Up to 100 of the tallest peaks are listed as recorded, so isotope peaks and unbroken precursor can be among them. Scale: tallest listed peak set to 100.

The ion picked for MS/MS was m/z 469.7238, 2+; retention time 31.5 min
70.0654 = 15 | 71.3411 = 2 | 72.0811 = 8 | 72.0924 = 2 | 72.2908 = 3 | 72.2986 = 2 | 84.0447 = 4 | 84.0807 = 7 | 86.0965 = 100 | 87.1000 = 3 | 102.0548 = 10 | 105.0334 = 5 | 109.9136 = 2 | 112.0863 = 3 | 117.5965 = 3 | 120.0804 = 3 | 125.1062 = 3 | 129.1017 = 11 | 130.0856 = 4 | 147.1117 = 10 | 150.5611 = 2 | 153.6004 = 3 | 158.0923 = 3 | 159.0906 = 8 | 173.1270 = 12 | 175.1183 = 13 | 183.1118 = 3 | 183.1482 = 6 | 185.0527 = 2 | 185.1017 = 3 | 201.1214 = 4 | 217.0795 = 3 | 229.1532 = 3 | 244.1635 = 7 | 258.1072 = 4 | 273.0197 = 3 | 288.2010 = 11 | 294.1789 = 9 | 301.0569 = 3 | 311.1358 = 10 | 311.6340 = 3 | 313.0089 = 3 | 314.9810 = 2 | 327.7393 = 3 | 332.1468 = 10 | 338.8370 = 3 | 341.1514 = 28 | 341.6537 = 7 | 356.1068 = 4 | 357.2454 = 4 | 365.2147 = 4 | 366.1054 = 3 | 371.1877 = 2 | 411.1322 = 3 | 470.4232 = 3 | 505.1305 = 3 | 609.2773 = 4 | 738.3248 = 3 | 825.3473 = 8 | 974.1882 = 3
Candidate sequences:
  LSEEDAFK, 99%
Mass error: -6.6 ppm
Intensity explained: 48%
Cleavages seen: 6 of 7
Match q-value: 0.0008
Taxon: Nitrospira moscoviensis
Explained peaks: immonium E-18 (84.0447), immonium K-17 (84.0807), immonium L/I (86.0965), immonium L/I isotope (87.1000), immonium E (102.0548), immonium F (120.0804), y1-18 (129.1017), y1-17 (130.0856), y1 (147.1117), a2 (173.1270), b2-18 (183.1118), b2 (201.1214), int(SE) (217.0795), y2 (294.1789), y3 (365.2147), y5 (609.2773), y6 (738.3248), y7 (825.3473)

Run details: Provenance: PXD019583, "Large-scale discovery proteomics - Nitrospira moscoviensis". Sample from Nitrospira moscoviensis. Sample conditions: run type: fraction series; strain: M-1; genome: NZ_CP011801.1; material: cells; medium: NOB mineral salts medium with nitrite; setting: membrane bioreactor, steady state; extract: soluble protein fraction, high pH reversed-phase fractionated; fraction: high pH fraction 1. Digested with trypsin. Measured on Q Exactive.